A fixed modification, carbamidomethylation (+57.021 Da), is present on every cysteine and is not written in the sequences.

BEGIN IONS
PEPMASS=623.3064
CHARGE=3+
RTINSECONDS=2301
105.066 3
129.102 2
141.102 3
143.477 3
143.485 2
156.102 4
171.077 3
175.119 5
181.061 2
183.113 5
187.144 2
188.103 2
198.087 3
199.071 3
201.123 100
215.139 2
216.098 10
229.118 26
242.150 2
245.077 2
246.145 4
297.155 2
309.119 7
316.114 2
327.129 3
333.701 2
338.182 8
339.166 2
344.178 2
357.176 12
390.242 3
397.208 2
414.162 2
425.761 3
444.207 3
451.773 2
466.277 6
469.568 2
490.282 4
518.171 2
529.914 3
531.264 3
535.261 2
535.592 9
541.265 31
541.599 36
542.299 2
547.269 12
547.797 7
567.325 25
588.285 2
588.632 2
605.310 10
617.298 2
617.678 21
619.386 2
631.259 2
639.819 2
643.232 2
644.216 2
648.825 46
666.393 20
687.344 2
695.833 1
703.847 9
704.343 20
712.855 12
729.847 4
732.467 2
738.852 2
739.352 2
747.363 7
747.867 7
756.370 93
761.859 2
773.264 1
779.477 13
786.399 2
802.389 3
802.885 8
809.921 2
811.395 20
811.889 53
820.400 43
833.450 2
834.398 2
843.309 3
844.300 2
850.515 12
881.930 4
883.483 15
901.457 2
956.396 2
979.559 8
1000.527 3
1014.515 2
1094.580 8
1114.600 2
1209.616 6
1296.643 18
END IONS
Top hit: DIQSQSDDEALVTKYR, probability 99%
Modified residues: none
Precursor mass error: +0.8 ppm
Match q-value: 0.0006
Source protein: Mitotic chromosome and X-chromosome-associated protein mix-1 (mix-1, Q09591)
Residues: 361-376
Taxon: Caenorhabditis elegans
Order taken from the database: D1-I2
Peak identities: y1 (175.119), int QS-28 (188.103), int QS-18 (198.087), a2 (201.123), int QS (216.098), b2 (229.118), int IQ (242.150), int DE (245.077), int DEA (316.114), y5^2+ (333.701), y2 (338.182), b3-18 (339.166), b3 (357.176), y6^2+ (390.242), y7^2+ (425.761), b4 (444.207), y3 (466.277), y8^2+ (490.282), y14^3+ (547.269), y9^2+ (547.797), y4 (567.325), y10^2+ (605.310), precursor-18^3+ (617.298), y11-18^2+ (639.819), y11^2+ (648.825), y5 (666.393), y12-18^2+ (703.847), y12-17^2+ (704.343), y12^2+ (712.855), y13-18^2+ (747.363), y13-18^2+ 13C (747.867), y13^2+ (756.370), y6 (779.477), y14-18^2+ (811.395), y14-17^2+ (811.889), y14^2+ (820.400), y7 (850.515), y8 (979.559), y9 (1094.580), y10 (1209.616), y11 (1296.643)

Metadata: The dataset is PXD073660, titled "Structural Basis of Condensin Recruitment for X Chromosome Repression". Origin (species): Caenorhabditis elegans. Sample conditions: treatment: BS3 cross-linking; dose: 0.5 mM BS3; extract: in-gel trypsin digest of cross-linked bands. The peptides result from digestion with trypsin. Instrument of acquisition: Orbitrap Ascend.